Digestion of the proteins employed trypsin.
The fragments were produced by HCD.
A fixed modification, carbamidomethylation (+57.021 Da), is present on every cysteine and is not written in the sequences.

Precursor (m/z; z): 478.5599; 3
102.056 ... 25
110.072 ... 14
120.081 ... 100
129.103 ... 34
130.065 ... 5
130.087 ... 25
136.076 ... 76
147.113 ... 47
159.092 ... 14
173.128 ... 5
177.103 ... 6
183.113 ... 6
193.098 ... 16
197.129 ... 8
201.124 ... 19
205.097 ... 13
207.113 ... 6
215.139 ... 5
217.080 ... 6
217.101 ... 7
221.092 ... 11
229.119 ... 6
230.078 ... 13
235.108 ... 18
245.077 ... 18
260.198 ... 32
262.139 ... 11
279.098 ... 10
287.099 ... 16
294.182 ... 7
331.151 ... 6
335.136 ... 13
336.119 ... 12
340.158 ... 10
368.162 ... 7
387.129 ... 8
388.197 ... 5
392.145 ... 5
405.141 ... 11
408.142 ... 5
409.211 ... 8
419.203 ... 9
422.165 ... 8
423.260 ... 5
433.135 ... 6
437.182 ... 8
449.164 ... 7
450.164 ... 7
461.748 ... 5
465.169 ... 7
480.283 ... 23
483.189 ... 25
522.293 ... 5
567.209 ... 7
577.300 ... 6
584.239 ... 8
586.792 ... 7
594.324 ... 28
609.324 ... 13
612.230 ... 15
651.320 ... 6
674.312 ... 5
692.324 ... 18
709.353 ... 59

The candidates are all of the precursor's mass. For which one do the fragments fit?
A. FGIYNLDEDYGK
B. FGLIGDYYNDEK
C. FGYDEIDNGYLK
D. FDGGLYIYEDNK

Choice C (FGYDEIDNGYLK).

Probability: 99%
Peak annotations: 102.056: imm. E | 120.081: imm. F | 129.103: y1-H2O+ | 130.087: y1-NH3+ | 136.076: imm. Y | 147.113: y1+ | 177.103: a2+ | 193.098: int GY-CO | 201.124: int ID-CO | 205.097: b2+ | 221.092: int GY | 229.119: int ID | 230.078: int DN | 245.077: int DE | 260.198: y2+ | 279.098: int YD | 287.099: int DNG | 335.136: int NGY | 336.119: int GYD | 368.162: b3+ | 408.142: int YDE | 423.260: y3+ | 450.164: int DNGY | 480.283: y4+ | 483.189: b4+ | 577.300: y5-NH3+ | 584.239: a5+ | 594.324: y5+ | 612.230: b5+ | 692.324: y6-NH3+ | 709.353: y6+